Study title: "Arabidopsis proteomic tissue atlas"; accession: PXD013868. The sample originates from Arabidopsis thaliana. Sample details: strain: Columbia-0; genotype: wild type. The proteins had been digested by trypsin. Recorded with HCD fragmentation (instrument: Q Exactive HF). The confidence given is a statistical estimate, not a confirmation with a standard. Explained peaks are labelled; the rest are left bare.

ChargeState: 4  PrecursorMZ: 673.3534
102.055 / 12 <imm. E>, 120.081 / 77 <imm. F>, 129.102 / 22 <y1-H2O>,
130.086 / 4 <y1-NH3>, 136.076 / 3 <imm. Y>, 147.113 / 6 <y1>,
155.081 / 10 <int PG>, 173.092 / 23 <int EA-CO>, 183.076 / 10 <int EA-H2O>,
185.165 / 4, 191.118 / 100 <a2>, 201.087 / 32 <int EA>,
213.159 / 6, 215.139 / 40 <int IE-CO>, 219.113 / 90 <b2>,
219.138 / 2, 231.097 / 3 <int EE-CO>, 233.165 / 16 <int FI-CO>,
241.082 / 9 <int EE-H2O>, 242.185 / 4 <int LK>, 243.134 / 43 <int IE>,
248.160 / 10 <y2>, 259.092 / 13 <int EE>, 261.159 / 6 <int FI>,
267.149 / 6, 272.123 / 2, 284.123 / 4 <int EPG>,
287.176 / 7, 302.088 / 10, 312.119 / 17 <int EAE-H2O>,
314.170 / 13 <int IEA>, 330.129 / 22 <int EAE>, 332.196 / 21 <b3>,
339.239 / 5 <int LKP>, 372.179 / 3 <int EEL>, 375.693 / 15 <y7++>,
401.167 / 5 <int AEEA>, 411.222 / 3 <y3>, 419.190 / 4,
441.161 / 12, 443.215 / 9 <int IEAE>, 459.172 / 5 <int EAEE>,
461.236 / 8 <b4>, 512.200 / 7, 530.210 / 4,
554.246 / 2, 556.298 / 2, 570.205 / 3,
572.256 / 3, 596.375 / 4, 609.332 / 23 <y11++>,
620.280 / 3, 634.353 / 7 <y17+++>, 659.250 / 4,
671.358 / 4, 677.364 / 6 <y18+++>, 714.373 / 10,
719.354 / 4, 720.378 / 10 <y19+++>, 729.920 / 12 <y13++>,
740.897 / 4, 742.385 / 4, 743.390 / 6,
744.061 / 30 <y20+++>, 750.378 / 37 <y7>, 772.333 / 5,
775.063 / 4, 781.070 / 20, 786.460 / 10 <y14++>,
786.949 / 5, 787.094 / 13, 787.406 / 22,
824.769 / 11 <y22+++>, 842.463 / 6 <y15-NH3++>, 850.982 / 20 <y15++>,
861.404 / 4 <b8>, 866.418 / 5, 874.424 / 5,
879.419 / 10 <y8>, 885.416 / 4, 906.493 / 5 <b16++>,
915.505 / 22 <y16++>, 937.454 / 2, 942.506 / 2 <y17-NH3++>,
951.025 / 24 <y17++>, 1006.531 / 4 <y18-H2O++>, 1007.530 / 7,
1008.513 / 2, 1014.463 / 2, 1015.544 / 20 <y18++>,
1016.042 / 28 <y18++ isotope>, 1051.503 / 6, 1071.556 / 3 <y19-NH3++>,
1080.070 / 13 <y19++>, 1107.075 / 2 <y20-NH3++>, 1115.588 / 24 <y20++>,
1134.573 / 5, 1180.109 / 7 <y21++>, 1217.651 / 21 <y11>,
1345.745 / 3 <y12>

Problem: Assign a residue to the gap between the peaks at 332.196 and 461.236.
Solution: It works out to 129.040, which fits glutamate (E) (residue mass 129.043).

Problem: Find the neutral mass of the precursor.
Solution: Evaluating 4 × (m/z − 1.00728) gives 2689.384 Da.

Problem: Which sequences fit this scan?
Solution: {"AFIEAEEAEELLKPLKEPGNAYTK": 0.99}

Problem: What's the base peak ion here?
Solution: m/z: 191.118 | Ion: a2 | Description: the first 2 residues (AF), charge 1+, minus CO

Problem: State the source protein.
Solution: RAN GTPase-activating protein 2 (RANGAP2, Q9M651), residues 133 to 156; it is shared, with other genes numbering 1.

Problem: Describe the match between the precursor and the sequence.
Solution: Error -0.2 ppm vs. calculated m/z 673.3535.

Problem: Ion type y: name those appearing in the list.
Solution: y1, y2, y3, y7, y8, y11, y12, y13, y14, y15, y16, y17, y18, y19, y20, y21 and y22.